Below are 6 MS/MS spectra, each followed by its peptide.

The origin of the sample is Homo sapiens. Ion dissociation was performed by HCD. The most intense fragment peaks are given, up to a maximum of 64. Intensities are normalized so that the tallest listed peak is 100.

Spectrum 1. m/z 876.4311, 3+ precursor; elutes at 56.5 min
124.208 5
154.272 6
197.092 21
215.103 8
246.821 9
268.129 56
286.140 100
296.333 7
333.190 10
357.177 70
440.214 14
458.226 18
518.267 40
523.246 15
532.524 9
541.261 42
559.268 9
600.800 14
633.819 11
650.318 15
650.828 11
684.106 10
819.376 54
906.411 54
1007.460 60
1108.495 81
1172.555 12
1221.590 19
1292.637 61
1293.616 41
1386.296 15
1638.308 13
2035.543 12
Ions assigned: y3 +TGR (333.190) | y5 +NA (518.267) | y7 +WD (819.376) | y8 +S (906.411) | y9 +T (1007.460) | y10 +T (1108.495) | y11 +L (1221.590) | y12 +A (1292.637) | b2 +(+42.01)-AT (215.103) | b3 +A (286.140) | b4 +A (357.177) | b5 +T (458.226) | b6 +T (559.268) | b2-H2O (197.092) | b3-H2O (268.129) | b5-H2O (440.214) | b6-H2O (541.261)
Candidates, best first:
1) (+42.01)-ATAATTTTTTTATVALTTSWDNATGR, 99%
Precursor mass error: -0.3 ppm; Cleavages seen: 13 of 25; Organism: Homo sapiens

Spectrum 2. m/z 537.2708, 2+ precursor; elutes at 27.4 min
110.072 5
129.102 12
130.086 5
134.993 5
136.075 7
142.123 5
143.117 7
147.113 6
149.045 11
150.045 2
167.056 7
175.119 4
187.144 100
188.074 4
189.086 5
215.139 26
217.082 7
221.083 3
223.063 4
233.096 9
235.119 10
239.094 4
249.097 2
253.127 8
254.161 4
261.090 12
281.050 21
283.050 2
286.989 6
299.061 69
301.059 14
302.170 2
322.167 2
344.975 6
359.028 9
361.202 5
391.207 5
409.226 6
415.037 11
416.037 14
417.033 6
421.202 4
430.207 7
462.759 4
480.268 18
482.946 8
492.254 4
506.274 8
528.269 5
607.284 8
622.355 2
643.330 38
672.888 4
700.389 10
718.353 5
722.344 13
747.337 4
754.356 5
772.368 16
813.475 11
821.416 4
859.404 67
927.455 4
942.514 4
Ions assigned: y2 +PH (253.127) | y3 +R (409.226) | y4 +A (480.268) | y5 +Y (643.330) | y5++ (322.167) | y6 +E (772.368) | y7 +S (859.404) | y7++ (430.207) | b2 +TL (215.139) | b3 +S (302.170) | b7 (821.416) | y2-H2O (235.119) | y6-H2O (754.356) | y7-H2O++ (421.202) | a2 (187.144) | parent-H2O++ (528.269) | internal SE-CO (189.086) | internal SE (217.082) | internal RP (254.161) | internal YAR (391.207) | imm H (110.072) | imm Y (136.075)
Candidates, best first:
1) TLSEYARPH, 99%
Precursor mass error: -2.9 ppm; Cleavages seen: 6 of 8

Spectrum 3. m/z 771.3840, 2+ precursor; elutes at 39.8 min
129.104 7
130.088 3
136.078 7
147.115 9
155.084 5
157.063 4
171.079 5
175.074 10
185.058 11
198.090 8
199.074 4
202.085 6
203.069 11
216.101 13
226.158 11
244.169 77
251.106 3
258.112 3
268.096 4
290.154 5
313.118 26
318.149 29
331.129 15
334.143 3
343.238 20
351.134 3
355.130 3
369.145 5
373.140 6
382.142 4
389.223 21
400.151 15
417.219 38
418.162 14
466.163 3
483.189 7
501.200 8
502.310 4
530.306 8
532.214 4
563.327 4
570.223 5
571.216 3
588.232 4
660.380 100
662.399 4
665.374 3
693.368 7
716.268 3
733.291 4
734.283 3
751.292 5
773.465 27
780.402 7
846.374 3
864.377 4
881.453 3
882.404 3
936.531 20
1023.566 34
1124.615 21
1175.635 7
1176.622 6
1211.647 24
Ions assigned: y1 +K (147.115) | y2 +P (244.169) | y3 +V (343.238) | y5 +GY (563.327) | y6 +P (660.380) | y7 +L (773.465) | y8 +Y (936.531) | y9 +S (1023.566) | y10 +T (1124.615) | y11 +S (1211.647) | b2 +N(+0.98)S (203.069) | b3 +Q (331.129) | b4 +S (418.162) | y1-H2O (129.104) | y1-NH3 (130.088) | y2-H2O (226.158) | b2-H2O (185.058) | b3-H2O (313.118) | b4-H2O (400.151) | b5-H2O (501.200) | b6-H2O (588.232) | b7-H2O (751.292) | b8-H2O (864.377) | a2 (175.074) | internal PG (155.084) | internal SQ-H2O (198.090) | internal SQ (216.101) | internal SY (251.106) | internal PGY (318.149) | internal PGYV (417.219) | imm Y (136.078)
Candidates, best first:
1) N(+0.98)SQSTSYLPGYVPK, 98%
Precursor mass error: +8.1 ppm; Cleavages seen: 11 of 13; Organism: Homo sapiens

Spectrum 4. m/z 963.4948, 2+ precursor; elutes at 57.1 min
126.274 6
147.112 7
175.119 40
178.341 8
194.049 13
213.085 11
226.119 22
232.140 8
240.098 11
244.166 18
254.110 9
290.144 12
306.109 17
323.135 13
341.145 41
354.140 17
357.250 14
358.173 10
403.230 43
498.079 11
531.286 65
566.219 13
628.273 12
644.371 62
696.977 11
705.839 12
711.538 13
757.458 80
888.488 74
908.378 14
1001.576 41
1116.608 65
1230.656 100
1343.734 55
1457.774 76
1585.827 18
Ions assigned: y1 +R (175.119) | y2 +D (290.144) | y3 +L (403.230) | y4 +Q (531.286) | y5 +L (644.371) | y6 +L (757.458) | y7 +M (888.488) | y8 +L (1001.576) | y9 +D (1116.608) | y10 +N (1230.656) | y11 +L (1343.734) | y12 +N (1457.774) | y13 +Q (1585.827) | b2 +DP (213.085) | b3 +Q (341.145) | b3-H2O (323.135) | b5-NH3 (566.219) | b8-NH3 (908.378) | internal PQ (226.119)
Candidates, best first:
1) DPQQNLNDLMLLQLDR, 99%
Precursor mass error: +3.8 ppm; Cleavages seen: 14 of 15; Organism: Homo sapiens

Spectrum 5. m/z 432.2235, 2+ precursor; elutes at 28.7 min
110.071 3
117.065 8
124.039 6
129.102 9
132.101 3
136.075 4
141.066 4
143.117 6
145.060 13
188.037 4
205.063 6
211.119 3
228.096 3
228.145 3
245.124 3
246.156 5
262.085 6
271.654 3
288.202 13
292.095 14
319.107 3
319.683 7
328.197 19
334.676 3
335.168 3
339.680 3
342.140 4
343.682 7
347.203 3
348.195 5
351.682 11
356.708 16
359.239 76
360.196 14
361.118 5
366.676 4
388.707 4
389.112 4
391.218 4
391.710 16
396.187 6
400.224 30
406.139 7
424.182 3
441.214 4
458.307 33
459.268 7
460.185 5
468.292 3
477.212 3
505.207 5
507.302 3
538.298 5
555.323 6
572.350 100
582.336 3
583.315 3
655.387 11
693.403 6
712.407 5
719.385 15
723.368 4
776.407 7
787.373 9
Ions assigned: y1 +L (132.101) | y2 +R (288.202) | y3 +A (359.239) | y4 +V (458.307) | y5 +N (572.350) | y6 +M(+15.99) (719.385) | y6++ (360.196) | y7 +G (776.407) | y7++ (388.707) | b2 +SG (145.060) | b3 +M(+15.99) (292.095) | b4 +N (406.139) | b5 +V (505.207) | b7++ +AR (366.676) | y5-NH3 (555.323) | y6-CH4SO (655.387) | y6-CH4SO++ (328.197) | y6-NH3++ (351.682) | y7-CH4SO (712.407) | y7-CH4SO++ (356.708) | b3-CH4SO (228.096) | b4-CH4SO (342.140) | b4-NH3 (389.112) | a2 (117.065) | a5 (477.212) | parent-CH4SO++ (400.224) | internal GM(+15.99) (205.063) | internal AR (228.145) | internal M(+15.99)N (262.085) | internal GM(+15.99)N (319.107)
Candidates, best first:
1) SGM(+15.99)NVARL, 99%
Precursor mass error: -0.7 ppm; Cleavages seen: 7 of 7; Organism: Homo sapiens

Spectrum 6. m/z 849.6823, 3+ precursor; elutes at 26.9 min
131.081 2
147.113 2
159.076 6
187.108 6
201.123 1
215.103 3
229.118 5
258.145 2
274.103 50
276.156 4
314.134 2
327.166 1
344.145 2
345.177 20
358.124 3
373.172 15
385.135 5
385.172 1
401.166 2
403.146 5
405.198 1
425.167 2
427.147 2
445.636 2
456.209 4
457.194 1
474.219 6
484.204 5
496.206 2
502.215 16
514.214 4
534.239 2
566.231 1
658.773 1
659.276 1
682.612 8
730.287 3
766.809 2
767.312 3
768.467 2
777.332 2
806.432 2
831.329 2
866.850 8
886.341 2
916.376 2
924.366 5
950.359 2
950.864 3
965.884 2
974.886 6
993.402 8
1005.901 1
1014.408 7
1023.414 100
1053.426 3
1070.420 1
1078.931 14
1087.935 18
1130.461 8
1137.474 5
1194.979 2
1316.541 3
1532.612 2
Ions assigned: y1 +K (147.113) | y2 +E (276.156) | y3 +E (405.198) | y4 +E (534.239) | y6 +NE (777.332) | y8 +SE (993.402) | y9 +H (1130.461) | y10 +W (1316.541) | y10++ (658.773) | y12 +SE (1532.612) | y12++ (766.809) | y13++ +E (831.329) | y14++ +A (866.850) | y15++ +D (924.366) | y16++ +T (974.886) | y17++ +P (1023.414) | y18++ +E (1087.935) | y19++ +V (1137.474) | y20++ +D (1194.979) | b2 +TG (159.076) | b3 +D (274.103) | b4 +V (373.172) | b5 +E (502.215) | y2-H2O (258.145) | y16-H2O++ (965.884) | y17-H2O++ (1014.408) | y18-H2O++ (1078.931) | b5-H2O (484.204) | a2 (131.081) | a4 (345.177) | a5 (474.219) | internal DV-CO (187.108) | internal VE-CO (201.123) | internal DV (215.103) | internal VE (229.118) | internal PTD (314.134) | internal DVE (344.145) | internal PTDA (385.172) | internal GDVE (401.166) | internal DAES (403.146) | internal PTDAE (514.214) | y10++ iso1 (659.276) | y12++ iso1 (767.312)
Candidates, best first:
1) TGDVEPTDAESEWHSENEEEEK, 99%
Precursor mass error: +1.8 ppm; Cleavages seen: 17 of 21; Organism: Homo sapiens